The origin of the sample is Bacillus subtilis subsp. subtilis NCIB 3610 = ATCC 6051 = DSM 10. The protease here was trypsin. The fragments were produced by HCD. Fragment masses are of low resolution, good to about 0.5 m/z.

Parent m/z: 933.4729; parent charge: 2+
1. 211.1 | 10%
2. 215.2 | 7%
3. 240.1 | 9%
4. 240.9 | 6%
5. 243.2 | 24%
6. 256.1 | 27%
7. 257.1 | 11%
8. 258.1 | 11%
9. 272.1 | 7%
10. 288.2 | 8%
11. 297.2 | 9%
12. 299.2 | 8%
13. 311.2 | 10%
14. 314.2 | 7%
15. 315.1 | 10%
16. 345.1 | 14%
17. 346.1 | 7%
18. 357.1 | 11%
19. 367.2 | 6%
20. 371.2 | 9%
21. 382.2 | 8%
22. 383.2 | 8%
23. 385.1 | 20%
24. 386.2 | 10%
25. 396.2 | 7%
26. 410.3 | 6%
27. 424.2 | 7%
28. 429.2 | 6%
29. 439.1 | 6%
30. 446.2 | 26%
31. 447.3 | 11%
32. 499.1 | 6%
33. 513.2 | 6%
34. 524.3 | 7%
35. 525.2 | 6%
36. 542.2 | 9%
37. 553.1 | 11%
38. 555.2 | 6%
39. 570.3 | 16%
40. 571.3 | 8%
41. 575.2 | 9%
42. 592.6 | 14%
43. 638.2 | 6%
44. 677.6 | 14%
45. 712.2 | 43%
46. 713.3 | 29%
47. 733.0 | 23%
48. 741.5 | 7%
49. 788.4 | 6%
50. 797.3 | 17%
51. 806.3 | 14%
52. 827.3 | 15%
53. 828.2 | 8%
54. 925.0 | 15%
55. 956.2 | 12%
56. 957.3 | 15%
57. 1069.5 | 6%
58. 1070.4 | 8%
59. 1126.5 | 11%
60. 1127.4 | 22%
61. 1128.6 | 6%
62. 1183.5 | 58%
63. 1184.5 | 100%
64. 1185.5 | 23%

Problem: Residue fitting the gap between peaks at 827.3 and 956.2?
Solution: A difference of 128.9 is observed; it matches glutamate (E), residue mass 129.0.

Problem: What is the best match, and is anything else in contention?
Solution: AAIEQGIGGLEDHETGIR
Reliability: very strong, 99%
Could also be: none close

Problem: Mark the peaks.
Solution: {"288.2": "y2", "345.1": "y3", "446.2": "y4", "575.2": "y5", "712.2": "y6", "827.3": "y7", "956.2": "y8", "1069.5": "y9", "1126.5": "y10", "1183.5": "y11", "741.5": "y14 2+", "806.3": "y15 2+", "256.1": "b3", "385.1": "b4", "513.2": "b5", "570.3": "b6", "797.3": "b9", "429.2": "y4-NH3", "367.2": "b4-H2O", "357.1": "a4", "542.2": "a6", "447.3": "y4 iso1", "828.2": "y7 iso1"}

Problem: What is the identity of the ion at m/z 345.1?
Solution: Ion y3 is the peak at m/z 345.1: the last 3 residues (GIR), charge 1+.

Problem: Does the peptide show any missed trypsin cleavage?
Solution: There are none.